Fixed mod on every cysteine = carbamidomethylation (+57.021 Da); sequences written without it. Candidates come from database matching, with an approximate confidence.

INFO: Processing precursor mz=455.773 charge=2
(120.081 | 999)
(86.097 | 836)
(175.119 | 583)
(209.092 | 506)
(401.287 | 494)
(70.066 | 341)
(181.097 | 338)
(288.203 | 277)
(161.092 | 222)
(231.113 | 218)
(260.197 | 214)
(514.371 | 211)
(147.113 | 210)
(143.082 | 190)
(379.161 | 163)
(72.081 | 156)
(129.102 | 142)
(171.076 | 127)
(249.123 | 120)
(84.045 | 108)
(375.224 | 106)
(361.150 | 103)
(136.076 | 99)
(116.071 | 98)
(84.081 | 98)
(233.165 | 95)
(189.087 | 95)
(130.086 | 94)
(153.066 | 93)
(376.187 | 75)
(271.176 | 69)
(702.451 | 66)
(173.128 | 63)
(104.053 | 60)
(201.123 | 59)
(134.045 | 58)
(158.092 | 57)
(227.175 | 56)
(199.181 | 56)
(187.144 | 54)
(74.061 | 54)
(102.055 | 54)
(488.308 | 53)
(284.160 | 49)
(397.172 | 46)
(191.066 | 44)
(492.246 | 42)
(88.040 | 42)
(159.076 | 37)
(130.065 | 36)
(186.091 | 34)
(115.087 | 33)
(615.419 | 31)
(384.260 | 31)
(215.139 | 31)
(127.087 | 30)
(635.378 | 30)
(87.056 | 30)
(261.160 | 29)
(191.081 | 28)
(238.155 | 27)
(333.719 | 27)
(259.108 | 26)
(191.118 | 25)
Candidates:
1) (-17.03)-QPSTILLR | 99%
Mods: cyclisation to pyroglutamate on the N-terminus; Elemental formula: C41H71N11O12; Matched intensity: 55%
Peak labels:
y1: 175.119
y2: 288.203
y3: 401.287
y4: 514.371
y5: 615.419
y6: 702.451
b2: 209.092
b4: 397.172
y1-NH3: 158.092
y2-NH3: 271.176
y3-NH3: 384.260
b2-H2O: 191.081
b4-H2O: 379.161
b5-H2O: 492.246
a1: 84.045
a2: 181.097
internal ST-CO: 161.092
internal ST-H2O: 171.076
internal TI-CO: 187.144
internal ST: 189.087
internal IL-CO: 199.181
internal TI: 215.139
internal IL: 227.175
imm P: 70.066
imm T: 74.061
imm L/I: 86.097

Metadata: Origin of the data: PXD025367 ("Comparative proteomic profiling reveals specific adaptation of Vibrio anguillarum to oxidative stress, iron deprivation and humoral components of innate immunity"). Cultures in LB with 2% salt (LBs20) at 25°C harvested at several OD600 values or grown in M9va with salmon serum; pellet and secretome separated, bead homogenization, TCA precipitation, trypsin digestion, nanoLC-MS/MS on Ultimate 3000 with Q Exactive. Sample details: organism: Vibrio anguillarum. The digesting enzyme was trypsin. The peptide ions were fragmented by HCD; the mass spectrometer was Q Exactive.